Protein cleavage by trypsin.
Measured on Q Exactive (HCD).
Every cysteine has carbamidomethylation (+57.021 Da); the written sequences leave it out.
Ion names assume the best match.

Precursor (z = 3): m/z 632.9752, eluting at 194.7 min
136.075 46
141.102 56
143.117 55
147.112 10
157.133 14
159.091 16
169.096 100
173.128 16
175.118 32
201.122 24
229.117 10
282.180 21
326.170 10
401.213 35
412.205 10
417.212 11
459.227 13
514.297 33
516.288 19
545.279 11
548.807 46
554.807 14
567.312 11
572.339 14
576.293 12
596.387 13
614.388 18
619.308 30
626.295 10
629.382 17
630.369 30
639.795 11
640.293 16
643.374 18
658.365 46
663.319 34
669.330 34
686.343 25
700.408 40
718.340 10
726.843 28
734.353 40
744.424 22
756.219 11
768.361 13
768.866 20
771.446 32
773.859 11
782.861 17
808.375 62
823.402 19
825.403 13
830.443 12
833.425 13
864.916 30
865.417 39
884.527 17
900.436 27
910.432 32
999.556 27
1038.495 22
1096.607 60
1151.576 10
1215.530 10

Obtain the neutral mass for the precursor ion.
1895.904 Da, which is the difference m/z − 1.00728 multiplied by 3.

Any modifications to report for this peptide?
No modification to report.

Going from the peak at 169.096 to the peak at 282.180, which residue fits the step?
The observed gap, 113.084, agrees with the residue mass of leucine or isoleucine (L/I), 113.084.

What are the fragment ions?
175.118  y1
401.213  y3
514.297  y4
686.343  y6
823.402  y7
412.205  y7^2
910.432  y8
1038.495  y9
1151.576  y10
576.293  y10^2
669.330  y11^2
726.843  y12^2
808.375  y13^2
864.916  y14^2
900.436  y15^2
169.096  b2
282.180  b3
626.295  b11-NH3^2
141.102  a2
201.122  int DI-CO
229.117  int DI
326.170  int DIP
136.075  Y immonium
159.091  W immonium
865.417  y14^2 iso1

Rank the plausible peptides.
PAIYDWLQSHGDIPER
Confidence: 0.99

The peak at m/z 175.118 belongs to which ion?
The ion y1 gives the peak at m/z 175.118; it corresponds to the last residue (R), charge 1+.